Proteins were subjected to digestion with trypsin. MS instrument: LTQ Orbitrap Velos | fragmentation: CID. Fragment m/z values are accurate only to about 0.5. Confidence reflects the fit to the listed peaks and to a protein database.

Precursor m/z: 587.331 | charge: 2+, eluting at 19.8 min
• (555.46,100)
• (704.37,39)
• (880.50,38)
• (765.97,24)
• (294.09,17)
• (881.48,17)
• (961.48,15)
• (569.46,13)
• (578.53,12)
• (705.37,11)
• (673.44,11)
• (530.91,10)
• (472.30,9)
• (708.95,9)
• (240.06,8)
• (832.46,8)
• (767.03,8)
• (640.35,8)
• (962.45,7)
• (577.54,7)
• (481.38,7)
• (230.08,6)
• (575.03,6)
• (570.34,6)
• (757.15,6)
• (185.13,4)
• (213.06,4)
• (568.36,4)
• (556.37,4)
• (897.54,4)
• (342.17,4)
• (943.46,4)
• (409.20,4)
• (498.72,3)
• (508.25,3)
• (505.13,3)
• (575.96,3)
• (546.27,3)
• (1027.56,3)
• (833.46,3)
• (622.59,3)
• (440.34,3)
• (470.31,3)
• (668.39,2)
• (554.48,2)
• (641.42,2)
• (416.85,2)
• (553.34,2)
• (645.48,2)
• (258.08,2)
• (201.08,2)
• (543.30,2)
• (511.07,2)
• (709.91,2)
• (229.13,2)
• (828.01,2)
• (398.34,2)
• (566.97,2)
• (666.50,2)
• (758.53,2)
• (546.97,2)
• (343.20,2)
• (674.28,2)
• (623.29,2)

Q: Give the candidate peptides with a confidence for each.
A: IVEKPVVDM[+15.9949]K (confident)

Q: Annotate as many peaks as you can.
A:
185.13 a2
213.06 b2
294.09 y2
342.17 b3
409.20 y3
416.85 y7²⁺
470.31 b4
472.30 y8-H2O²⁺
481.38 y8²⁺
508.25 y4
530.91 y9²⁺
578.53 precursor-H2O²⁺
666.50 b6
704.37 y6
705.37 y6+i
832.46 y7
833.46 y7+i
880.50 b8
881.48 b8+i
943.46 y8-H2O
961.48 y8
962.45 y8+i
1027.56 b9

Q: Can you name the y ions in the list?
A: y2, y3, y4, y6, y7, y8 and y9.

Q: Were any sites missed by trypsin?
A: No, none.

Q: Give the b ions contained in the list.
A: b2, b3, b4, b6, b8 and b9.

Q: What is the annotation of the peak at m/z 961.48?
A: m/z 961.48 corresponds to y8, i.e. the last 8 residues (EKPVVDMK), charge 1+.